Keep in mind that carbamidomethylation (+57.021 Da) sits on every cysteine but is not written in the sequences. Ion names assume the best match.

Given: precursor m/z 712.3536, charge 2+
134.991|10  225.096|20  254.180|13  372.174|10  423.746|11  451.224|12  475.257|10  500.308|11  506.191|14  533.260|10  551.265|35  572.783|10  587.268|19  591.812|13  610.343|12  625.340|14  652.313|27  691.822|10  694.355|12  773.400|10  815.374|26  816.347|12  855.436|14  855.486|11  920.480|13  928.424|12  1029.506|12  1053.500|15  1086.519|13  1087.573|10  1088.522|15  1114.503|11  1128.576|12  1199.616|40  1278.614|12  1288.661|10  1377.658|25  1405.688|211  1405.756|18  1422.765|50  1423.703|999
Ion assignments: {"551.27": "y5", "652.31": "y6 +T", "815.37": "y7 +Y", "1029.51": "y9 +TL", "1086.52": "y10 +G", "1199.62": "y11 +L", "225.10": "b2 +HS", "855.44": "b8-H2O", "572.78": "b11-H2O²⁺", "1423.70": "prec"}
Top hit: HSLGTLYTTSTDK
Conf.: 0.90
Formula: C61H98N16O23
Calculated monoisotopic mass: 1422.6991 Da
Precursor mass error: -4.5 ppm
Explained intensity: 66%
Taxon: Mus musculus
Stretches of unproven order: H1-S2, T5-L6, T9-K13

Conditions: The analysed material came from Mus musculus. The study asks which proteins interact with or lie close to the radial spoke 3 protein CFAP91 in mouse testis and sperm. Testis lysates from wild-type mice and from Cfap91 knockout mice rescued with a CFAP91-BioID2-3xFLAG transgene were immunoprecipitated with anti-FLAG. Sperm from the same genotypes were biotin-labelled and streptavidin pull-downs were analysed by LC-MS/MS. Recorded for this sample: method: nanoLC-MS/MS, timsTOF Pro. Protease used: trypsin.